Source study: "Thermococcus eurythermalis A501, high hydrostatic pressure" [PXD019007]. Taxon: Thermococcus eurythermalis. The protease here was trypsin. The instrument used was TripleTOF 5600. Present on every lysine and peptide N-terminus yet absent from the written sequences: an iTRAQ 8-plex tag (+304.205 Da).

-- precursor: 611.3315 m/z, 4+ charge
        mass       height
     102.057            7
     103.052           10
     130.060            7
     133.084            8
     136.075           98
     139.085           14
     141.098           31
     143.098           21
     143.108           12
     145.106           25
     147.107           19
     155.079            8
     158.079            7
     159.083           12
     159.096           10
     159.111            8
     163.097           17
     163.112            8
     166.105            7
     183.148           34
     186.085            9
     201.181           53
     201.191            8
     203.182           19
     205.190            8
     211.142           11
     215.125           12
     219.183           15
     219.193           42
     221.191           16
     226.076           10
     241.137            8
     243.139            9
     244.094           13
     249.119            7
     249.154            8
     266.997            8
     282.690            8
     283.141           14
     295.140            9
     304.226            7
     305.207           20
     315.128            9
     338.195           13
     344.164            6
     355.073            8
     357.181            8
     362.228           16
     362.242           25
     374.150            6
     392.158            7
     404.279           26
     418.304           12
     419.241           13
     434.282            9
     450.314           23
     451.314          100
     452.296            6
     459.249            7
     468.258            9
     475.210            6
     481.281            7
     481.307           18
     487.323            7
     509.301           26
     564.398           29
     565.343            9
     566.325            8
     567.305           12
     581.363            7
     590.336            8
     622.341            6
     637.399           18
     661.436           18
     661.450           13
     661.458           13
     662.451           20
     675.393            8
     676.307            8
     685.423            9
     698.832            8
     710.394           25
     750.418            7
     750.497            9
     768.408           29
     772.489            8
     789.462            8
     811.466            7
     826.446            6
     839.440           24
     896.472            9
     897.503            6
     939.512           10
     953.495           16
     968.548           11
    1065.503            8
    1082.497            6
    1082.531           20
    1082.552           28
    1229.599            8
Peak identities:
| m/z | ion |
|---|---|
| 136.075 | imm Y |
| 315.128 | int. ANE |
| 362.228 | b1 |
| 434.282 | y1-NH3 |
| 451.314 | y1 |
| 452.296 | y5++ |
| 481.307 | a2 |
| 509.301 | b2 |
| 564.398 | y2 |
| 661.458 | y3 |
| 750.418 | b5-H2O |
| 768.408 | b5 |
| 772.489 | y4-H2O |
| 839.440 | b6 |
| 953.495 | b7 |
| 1065.503 | b8-NH3 |
| 1082.552 | b8 |
| 1229.599 | b9 |
Proposed sequence: GFTTGANEFFYLEPIK
Confidence: firm, 99%
PTMs: only the fixed ones; Molecular formula: C102[13C]14H172N24[15N]2O31; Monoisotopic mass: 2441.3092 Da; Error: -5.0 ppm; Explained intensity: 30%; Cleavages seen: 11 of 15; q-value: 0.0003; From protein: site-specific DNA-methyltransferase (adenine-specific) (TEU_02250, A0A097QS01); Protein positions: 1003-1018; Species: Thermococcus eurythermalis; Residues whose order the peaks leave open: T3-G5, F10-Y11, L12-E13